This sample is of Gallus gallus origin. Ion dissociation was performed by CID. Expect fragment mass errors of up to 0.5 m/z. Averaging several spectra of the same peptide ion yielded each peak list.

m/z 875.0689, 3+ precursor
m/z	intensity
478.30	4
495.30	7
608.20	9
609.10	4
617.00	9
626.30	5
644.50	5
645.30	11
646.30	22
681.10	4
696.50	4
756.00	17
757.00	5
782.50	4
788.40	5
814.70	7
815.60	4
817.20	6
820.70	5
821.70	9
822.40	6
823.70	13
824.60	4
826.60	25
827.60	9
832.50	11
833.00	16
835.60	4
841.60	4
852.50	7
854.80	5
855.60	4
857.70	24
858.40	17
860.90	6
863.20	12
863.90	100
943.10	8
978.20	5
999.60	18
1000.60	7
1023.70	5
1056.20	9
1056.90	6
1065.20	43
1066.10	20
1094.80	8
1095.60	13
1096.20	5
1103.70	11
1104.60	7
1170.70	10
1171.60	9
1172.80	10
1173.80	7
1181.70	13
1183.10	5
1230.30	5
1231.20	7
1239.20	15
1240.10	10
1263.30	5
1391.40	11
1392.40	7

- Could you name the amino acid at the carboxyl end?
  Lysine (K)

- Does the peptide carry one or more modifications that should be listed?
  Yes. Modification(s): carbamidomethylation on C2 and carbamidomethylation on C5.

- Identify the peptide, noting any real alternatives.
  TC[Carbamidomethyl]GVC[Carbamidomethyl]GNNDREKHNELLMPNHK
Confidence: almost certain, 99%

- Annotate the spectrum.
  y4+	495.30
y5+	626.30
y7+	852.50
y9+	1095.60
y13++	823.70
y17++	1023.70
y18++	1103.70
y20++	1181.70
b8+	863.20
b9+	978.20
b11+	1263.30
b12+	1391.40
b12++	696.50
b14++	821.70
b16++	943.10
b17++	999.60
b18++	1065.20
b20++	1170.70
b21++	1239.20
b21+++	826.60
y5-H2O+	608.20
b13-H2O++	756.00
y10++ or b6-H2O+	617.00
y5-H2O+ M+1	609.10
b12+ M+1	1392.40

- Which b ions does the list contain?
  b8, b9, b11, b12, b14, b16, b17, b18, b20 and b21.